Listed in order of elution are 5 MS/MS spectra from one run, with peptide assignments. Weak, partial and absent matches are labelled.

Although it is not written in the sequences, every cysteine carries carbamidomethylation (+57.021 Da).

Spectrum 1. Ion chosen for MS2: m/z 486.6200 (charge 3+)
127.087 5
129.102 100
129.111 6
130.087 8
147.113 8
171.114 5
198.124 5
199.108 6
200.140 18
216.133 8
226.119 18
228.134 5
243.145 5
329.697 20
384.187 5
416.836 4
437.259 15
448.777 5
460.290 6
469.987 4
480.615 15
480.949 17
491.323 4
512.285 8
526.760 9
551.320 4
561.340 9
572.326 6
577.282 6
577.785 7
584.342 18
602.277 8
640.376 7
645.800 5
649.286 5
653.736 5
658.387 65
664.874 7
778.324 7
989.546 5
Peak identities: 129.102 [y1-H2O] | 130.087 [y1-NH3] | 147.113 [y1] | 171.114 [internal PT-CO] | 198.124 [internal SK-H2O] | 199.108 [internal PT] | 200.140 [internal NI-CO] | 216.133 [internal SK] | 226.119 [b2-NH3] | 228.134 [internal NI] | 243.145 [b2] | 329.697 [y6++] | 384.187 [internal PTAN] | 437.259 [y8++] | 460.290 [y4] | 480.615 [prec-NH3+++] | 480.949 [prec-NH3+++ isotope] | 512.285 [internal PTANK] | 551.320 [y10++] | 561.340 [y5] | 584.342 [b5] | 640.376 [y6-H2O] | 658.387 [y6] | 664.874 [y12++]
Proposed sequence: KNILDSKPTANKK as its M+1 isotope
Match confidence: good, 90%

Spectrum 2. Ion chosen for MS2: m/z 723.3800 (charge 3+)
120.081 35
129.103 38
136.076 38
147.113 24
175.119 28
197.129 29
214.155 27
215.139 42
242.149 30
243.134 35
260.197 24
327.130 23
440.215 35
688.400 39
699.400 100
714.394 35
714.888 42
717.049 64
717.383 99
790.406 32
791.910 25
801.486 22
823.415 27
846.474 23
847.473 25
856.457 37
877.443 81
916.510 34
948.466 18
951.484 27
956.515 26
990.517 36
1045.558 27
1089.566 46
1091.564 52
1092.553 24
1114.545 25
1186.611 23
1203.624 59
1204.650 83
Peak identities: 120.081 [immonium F] | 129.103 [y1-H2O] | 147.113 [y1] | 260.197 [y2] | 327.130 [b3-H2O] | 440.215 [b4-H2O] | 699.400 [y6] | 717.383 [prec-H2O+++] | 791.910 [y15++] | 846.474 [y7] | 1089.566 [y10]
Proposed sequence: Q[+0.9840]QSIKPGPELGGEFPVQDLK
Match confidence: tentative, 55%
Runners-up: QQ[+0.9840]SIKPGPELGGEFPVQDLK, speculative, 30%; QQSIKPGPELGGEFPVQDLK as its M+1 isotope, speculative, 5%

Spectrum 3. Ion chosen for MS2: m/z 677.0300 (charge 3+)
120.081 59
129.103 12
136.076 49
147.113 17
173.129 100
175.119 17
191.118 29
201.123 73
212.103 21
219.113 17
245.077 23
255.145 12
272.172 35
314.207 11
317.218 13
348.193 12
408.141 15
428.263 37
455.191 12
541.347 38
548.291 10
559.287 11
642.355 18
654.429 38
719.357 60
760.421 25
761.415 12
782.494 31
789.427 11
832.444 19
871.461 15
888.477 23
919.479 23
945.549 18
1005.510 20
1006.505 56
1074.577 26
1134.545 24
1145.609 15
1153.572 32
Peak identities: 129.103 [y1-H2O] | 147.113 [y1] | 173.129 [a2] | 201.123 [b2] | 314.207 [b3] | 317.218 [y3] | 559.287 [b5] | 760.421 [y7] | 888.477 [y8] | 1074.577 [y10] | 1145.609 [y11]
Proposed sequence: TVLMNPNIASVQTNEVGLK as its M+1 isotope
Match confidence: tentative, 60%
Runners-up: TVLMNPN[+0.9840]IASVQTNEVGLK, speculative, 25%

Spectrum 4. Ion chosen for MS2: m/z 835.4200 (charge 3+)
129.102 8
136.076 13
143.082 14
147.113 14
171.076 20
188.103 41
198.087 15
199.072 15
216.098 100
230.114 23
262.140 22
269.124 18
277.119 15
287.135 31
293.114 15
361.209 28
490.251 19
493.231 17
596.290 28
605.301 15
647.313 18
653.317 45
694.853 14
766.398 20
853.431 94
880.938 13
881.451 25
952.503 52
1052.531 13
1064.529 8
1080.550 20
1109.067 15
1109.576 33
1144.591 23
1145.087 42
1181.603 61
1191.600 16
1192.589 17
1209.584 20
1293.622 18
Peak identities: 129.102 [y1-H2O] | 136.076 [immonium Y] | 147.113 [y1] | 188.103 [a2] | 198.087 [b2-H2O] | 199.072 [b2-NH3] | 216.098 [b2] | 230.114 [internal TQ] | 262.140 [y2] | 269.124 [b3-H2O] | 287.135 [b3] | 293.114 [internal YE] | 361.209 [y3] | 490.251 [y4] | 493.231 [internal SIYE] | 596.290 [b11-H2O++] | 605.301 [b11++] | 653.317 [y5] | 766.398 [y6] | 853.431 [y7] | 880.938 [y15++] | 952.503 [y8] | 1052.531 [y18++] | 1080.550 [y9] | 1109.067 [y19++] | 1109.576 [y19++ isotope] | 1144.591 [y20++] | 1145.087 [y20++ isotope] | 1181.603 [y10] | 1209.584 [b11]
Proposed sequence: NTALETLHQNSITQVSIYEVDK as its M+1 isotope
Match confidence: good, 90%

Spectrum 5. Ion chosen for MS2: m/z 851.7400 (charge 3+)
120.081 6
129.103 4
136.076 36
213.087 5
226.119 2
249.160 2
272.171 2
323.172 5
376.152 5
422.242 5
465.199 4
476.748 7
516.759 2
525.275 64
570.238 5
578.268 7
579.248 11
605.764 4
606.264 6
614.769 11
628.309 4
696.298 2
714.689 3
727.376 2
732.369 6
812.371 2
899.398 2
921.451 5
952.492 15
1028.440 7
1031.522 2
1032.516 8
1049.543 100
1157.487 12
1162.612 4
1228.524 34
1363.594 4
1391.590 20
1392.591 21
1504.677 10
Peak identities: 120.081 [immonium F] | 129.103 [y1-H2O] | 136.076 [immonium Y] | 226.119 [internal PQ] | 323.172 [internal PPQ] | 422.242 [internal PPQV] | 476.748 [y8++] | 516.759 [y9-NH3++] | 525.275 [y9++] | 570.238 [b11-H2O++] | 578.268 [b6] | 579.248 [b11++] | 605.764 [b12-H2O++] | 606.264 [b12-H2O++ isotope] | 614.769 [b12++] | 628.309 [y5] | 696.298 [b13++] | 727.376 [y6] | 732.369 [internal PPQVFY] | 812.371 [b8] | 899.398 [b9] | 952.492 [y8] | 1028.440 [b10] | 1032.516 [y9-NH3] | 1049.543 [y9] | 1157.487 [b11] | 1162.612 [y10] | 1228.524 [b12] | 1363.594 [a13] | 1391.590 [b13] | 1392.591 [b13 isotope] | 1504.677 [b14]
Proposed sequence: ASNPHASFSEEAYIPPQVFYNGK
Match confidence: firm, 99%

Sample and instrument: The sample was obtained from Homo sapiens. The protease used was trypsin. Fragmentation = HCD.